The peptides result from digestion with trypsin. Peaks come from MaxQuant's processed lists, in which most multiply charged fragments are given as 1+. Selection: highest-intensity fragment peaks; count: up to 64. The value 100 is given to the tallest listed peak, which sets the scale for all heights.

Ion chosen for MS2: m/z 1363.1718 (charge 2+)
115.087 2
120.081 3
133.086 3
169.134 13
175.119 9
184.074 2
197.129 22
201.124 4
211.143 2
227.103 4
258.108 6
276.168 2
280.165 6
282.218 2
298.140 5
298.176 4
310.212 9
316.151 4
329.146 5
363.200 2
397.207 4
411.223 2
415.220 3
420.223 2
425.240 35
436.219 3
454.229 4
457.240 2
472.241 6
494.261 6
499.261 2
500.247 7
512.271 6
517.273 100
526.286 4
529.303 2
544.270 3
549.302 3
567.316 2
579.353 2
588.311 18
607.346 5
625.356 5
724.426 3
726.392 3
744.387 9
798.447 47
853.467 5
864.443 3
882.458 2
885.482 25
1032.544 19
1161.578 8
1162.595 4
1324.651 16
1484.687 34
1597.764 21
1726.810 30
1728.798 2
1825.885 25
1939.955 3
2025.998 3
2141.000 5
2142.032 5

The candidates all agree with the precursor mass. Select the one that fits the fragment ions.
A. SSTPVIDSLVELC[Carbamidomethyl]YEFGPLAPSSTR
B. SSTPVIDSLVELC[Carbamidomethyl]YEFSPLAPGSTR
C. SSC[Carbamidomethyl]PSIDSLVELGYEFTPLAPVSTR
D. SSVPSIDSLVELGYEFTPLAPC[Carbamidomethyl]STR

B
The matched b and y ions number 14 for A, 18 for B, 3 for C and 3 for D.

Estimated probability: 0.99
Marked peaks: 120.081: imm. F, 169.134: internal PV-28, 175.119: y1, 197.129: internal PV, 201.124: internal SL, 211.143: internal PL, 258.108: b3-18, 276.168: y2, 280.165: internal TPV-18, 298.140: internal IDS-18, 298.176: internal TPV, 310.212: internal PVI, 316.151: internal IDS, 363.200: y3, 415.220: internal VIDS, 420.223: y4, 425.240: internal PVID, 454.229: b5-18, 472.241: b5, 499.261: y5-18, 500.247: y5-17, 512.271: internal PVIDS, 517.273: y5, 567.316: b6-18, 588.311: y6, 625.356: internal PVIDSL, 798.447: y8, 882.458: b9-18, 885.482: y9, 1032.544: y10, 1161.578: y11, 1324.651: y12, 1484.687: y13, 1597.764: y14, 1726.810: y15, 1825.885: y16, 2025.998: y18, 2141.000: y19